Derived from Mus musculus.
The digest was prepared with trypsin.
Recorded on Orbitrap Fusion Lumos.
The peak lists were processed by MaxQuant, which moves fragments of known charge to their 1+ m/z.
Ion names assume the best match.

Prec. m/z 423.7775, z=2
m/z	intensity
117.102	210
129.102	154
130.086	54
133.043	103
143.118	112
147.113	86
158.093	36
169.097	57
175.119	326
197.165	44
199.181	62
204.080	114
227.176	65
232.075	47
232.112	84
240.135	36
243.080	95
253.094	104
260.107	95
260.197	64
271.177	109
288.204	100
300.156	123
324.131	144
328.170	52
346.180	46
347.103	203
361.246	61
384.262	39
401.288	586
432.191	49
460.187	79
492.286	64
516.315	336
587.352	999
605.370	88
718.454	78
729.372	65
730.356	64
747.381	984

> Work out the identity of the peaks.
129.10 = y1-H2O+, 130.09 = y1-NH3+, 147.11 = y1+, 260.20 = y2+, 328.17 = internal IMT-H2O, 346.18 = internal IMT, 361.25 = y3+, 492.29 = y4+, 605.37 = y5+, 718.45 = y6+

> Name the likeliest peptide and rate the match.
KLIMTLK, 99%

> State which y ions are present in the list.
y1, y2, y3, y4, y5 and y6.

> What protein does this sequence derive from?
Protein RRP5 homolog (Pdcd11, Q6NS46), residues 516 to 522.